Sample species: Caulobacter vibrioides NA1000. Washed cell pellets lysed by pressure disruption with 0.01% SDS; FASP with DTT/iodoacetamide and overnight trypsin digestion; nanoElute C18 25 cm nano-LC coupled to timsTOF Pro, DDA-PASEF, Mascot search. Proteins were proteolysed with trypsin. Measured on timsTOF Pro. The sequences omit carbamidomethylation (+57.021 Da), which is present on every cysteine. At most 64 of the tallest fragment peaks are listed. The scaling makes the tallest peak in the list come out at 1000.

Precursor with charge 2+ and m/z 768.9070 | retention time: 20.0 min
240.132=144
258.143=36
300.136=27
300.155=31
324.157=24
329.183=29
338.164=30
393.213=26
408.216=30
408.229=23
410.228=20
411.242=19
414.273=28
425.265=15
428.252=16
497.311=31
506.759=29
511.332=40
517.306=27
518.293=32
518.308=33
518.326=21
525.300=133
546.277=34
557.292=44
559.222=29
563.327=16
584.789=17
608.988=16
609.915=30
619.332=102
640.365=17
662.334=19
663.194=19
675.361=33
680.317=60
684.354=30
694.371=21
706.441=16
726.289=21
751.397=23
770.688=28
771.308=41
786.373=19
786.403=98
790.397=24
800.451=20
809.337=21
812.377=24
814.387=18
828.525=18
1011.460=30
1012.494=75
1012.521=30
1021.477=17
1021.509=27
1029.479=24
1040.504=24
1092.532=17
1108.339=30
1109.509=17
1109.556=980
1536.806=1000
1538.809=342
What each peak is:
300.155 b3
324.157 int(PPE)
329.183 int(AEK)
428.252 b4
506.759 y10++
517.306 y5
525.300 b5
546.277 y11-H2O++
619.332 y12++
751.397 b7
786.403 y8
1012.494 y10
1092.532 y11-NH3
1109.556 y11
1536.806 p
Best candidate: VAEKPPEPGDTAVAR, probable
Theoretical neutral mass: 1535.7944 Da
Precursor error: +3.3 ppm
Intensity explained: 61%